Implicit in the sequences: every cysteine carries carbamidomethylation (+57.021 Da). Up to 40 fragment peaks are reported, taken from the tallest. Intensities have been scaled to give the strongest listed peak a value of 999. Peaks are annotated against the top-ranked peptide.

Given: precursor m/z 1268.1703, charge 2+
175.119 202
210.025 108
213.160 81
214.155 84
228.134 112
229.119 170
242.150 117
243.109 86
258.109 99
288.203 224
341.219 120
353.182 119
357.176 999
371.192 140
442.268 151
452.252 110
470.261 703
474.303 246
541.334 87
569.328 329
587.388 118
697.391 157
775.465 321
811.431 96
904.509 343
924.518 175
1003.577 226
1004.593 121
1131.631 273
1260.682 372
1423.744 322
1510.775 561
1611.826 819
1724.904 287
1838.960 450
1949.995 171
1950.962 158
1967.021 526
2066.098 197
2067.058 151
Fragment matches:
ion	m/z
y1	175.119
int. LV	213.160
int. QL-CO	214.155
int. VQ	228.134
b2	229.119
int. QL	242.150
int. QN	243.109
int. EQ	258.109
y2	288.203
int. QLV	341.219
int. EQL-H2O	353.182
b3	357.176
int. EQL	371.192
a4	442.268
b4-H2O	452.252
b4	470.261
y4	474.303
a5	541.334
b5	569.328
y5	587.388
b6	697.391
y7	775.465
b7	811.431
y8	904.509
b8	924.518
y9	1003.577
y10	1131.631
y11	1260.682
y12	1423.744
y13	1510.775
y14	1611.826
y15	1724.904
y16	1838.960
y17-NH3	1949.995
y17	1967.021
y18	2066.098
Candidates:
1. VEQLVQNLTSYEQVESTLSVLR (high, 99%)
Molecular formula: C110H183N29O39
Monoisotopic mass: 2534.3228 Da
Precursor error: +1.3 ppm
Explained intensity: 95%
Backbone bonds with an ion: 18 of 21
Source protein: Uncharacterized protein (LtaPh_2706400, A0A640KK59)
Location: 557-578
Organism: Leishmania tarentolae
Observed mass: 2534.326 Da
Stretches of unproven order: V1-E2, S16-T17, S19-V20

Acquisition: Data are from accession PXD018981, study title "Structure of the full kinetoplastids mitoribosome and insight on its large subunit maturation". Species listed for the study: Leishmania tarentolae and Trypanosoma cruzi cruzi. Digestion was done with trypsin. The instrument in this experiment was Q Exactive; ions were fragmented by HCD.